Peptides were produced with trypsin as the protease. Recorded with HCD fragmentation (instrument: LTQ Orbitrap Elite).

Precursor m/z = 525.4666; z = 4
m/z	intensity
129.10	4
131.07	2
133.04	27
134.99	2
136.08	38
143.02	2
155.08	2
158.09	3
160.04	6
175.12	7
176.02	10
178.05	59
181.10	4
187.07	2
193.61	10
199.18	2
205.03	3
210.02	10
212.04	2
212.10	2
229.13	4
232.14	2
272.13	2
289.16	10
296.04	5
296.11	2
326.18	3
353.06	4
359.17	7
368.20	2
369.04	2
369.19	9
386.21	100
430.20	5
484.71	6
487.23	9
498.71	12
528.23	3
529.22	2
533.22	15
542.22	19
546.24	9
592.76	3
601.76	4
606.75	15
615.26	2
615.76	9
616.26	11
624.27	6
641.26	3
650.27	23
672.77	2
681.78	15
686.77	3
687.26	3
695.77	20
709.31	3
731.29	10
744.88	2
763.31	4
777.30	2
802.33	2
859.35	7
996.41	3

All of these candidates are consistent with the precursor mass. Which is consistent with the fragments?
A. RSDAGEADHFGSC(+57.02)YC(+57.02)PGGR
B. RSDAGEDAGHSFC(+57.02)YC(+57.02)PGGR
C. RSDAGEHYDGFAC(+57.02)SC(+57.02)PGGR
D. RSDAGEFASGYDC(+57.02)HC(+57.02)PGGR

(B)

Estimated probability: 99%
Ions assigned: y4+ at 386.21 | Imm-Y at 136.08 | Imm-C(cam) at 133.04 | b13++ at 695.77 | b11++ at 542.22 | b11-H2O++ at 533.22 | b12-H2O++ at 606.75 | b10++ at 498.71 | b6+ at 616.26 | y4++ at 193.61 | y3+ at 289.16 | b7+ at 731.29 | b12++ at 615.76 | b5+ at 487.23 | y4-NH3+ at 369.19 | y5+ at 546.24 | b3+ at 359.17 | b9+ at 859.35 | y1+ at 175.12 | b4+ at 430.20 | b13-NH3++ at 687.26 | b10+ at 996.41 | y1-NH3+ at 158.09 | b13-H2O++ at 686.77 | y6+ at 709.31 | y3-NH3+ at 272.13 | y4-H2O+ at 368.20 | internal DA at 187.07 | internal PG at 155.08 | b8+ at 802.33 | y5-NH3+ at 529.22 | internal PGG at 212.10 | b14++ at 777.30 | y2+ at 232.14